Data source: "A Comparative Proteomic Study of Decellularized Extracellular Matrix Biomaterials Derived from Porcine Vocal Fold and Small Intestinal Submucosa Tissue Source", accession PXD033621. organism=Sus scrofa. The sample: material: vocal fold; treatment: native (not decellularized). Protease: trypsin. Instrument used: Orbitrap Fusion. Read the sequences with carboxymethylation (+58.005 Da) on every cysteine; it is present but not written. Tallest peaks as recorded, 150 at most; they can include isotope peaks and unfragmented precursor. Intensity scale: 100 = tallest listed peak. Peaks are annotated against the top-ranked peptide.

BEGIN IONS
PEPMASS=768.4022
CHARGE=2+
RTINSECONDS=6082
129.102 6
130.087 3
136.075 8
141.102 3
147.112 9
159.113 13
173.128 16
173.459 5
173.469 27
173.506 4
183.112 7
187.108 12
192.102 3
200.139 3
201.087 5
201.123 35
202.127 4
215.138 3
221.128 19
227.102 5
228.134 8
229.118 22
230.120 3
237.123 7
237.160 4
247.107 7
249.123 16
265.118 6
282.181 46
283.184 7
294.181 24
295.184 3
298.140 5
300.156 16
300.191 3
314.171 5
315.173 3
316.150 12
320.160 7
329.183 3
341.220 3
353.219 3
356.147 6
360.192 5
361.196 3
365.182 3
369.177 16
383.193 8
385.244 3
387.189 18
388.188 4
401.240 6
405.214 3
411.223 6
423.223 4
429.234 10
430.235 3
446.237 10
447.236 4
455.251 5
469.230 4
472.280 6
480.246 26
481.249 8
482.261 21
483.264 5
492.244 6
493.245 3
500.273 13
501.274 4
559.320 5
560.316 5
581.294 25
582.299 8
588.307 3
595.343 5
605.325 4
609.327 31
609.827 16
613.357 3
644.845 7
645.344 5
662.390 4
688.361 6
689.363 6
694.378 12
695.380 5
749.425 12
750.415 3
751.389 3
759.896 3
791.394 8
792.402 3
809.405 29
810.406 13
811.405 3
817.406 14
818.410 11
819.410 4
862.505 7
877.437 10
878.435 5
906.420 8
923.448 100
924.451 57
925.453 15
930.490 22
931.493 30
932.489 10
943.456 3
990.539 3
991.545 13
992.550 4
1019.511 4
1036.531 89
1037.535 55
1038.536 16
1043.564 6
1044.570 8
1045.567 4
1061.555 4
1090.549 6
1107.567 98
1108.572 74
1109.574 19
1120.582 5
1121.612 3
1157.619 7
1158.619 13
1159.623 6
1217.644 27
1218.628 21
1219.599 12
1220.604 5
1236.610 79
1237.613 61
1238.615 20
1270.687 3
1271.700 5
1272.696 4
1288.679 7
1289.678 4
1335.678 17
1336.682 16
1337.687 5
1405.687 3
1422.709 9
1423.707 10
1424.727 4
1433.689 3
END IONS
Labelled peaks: 129.102 y1-H2O, 130.087 y1-NH3, 147.112 y1, 159.113 internal-SV-CO, 173.128 a2, 183.112 b2-H2O, 187.108 internal-SV, 200.139 internal-LN-CO, 201.087 internal-EA, 201.123 b2, 202.127 b2 iso1, 215.138 internal-LT, 228.134 internal-LN, 229.118 internal-VE, 230.120 internal-VE iso1, 282.181 b3-H2O, 283.184 b3-H2O iso1, 294.181 y2, 295.184 y2 iso1, 298.140 internal-SVE-H2O, 300.156 internal-VEA, 300.191 b3, 314.171 internal-EAL, 316.150 internal-SVE, 387.189 internal-SVEA, 388.188 internal-SVEA iso1, 401.240 a4, 405.214 y3-H2O, 411.223 b4-H2O, 423.223 y3, 429.234 b4, 430.235 b4 iso1, 472.280 a5, 480.246 y4, 481.249 y4 iso1, 482.261 b5-H2O, 483.264 b5-H2O iso1, 500.273 b5, 501.274 b5 iso1, 581.294 y5, 582.299 y5 iso1, 595.343 b6-H2O, 613.357 b6, 694.378 y6, 695.380 y6 iso1, 759.896 parent-NH3^2, 791.394 y7-H2O, 792.402 y7-H2O iso1, 809.405 y7, 810.406 y7 iso1, 811.405 y7 iso2, 906.420 y8-NH3, 923.448 y8, 924.451 y8 iso1, 925.453 y8 iso2, 1019.511 y9-NH3, 1036.531 y9, 1037.535 y9 iso1, 1038.536 y9 iso2, 1090.549 y10-NH3, 1107.567 y10, 1108.572 y10 iso1, 1109.574 y10 iso2, 1236.610 y11, 1237.613 y11 iso1, 1238.615 y11 iso2, 1335.678 y12, 1336.682 y12 iso1, 1337.687 y12 iso2, 1405.687 y13-NH3, 1422.709 y13, 1423.707 y13 iso1
Possible identities:
  LSVEALNS[+27.9949]LTGEFK [90%]
Theoretical neutral mass: 1534.7879 Da; Precursor error: +1.3 ppm; Matched intensity: 68%; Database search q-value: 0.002; Species: Sus scrofa; Neutral mass: 1534.790 Da; Order not fixed by the main ion series: none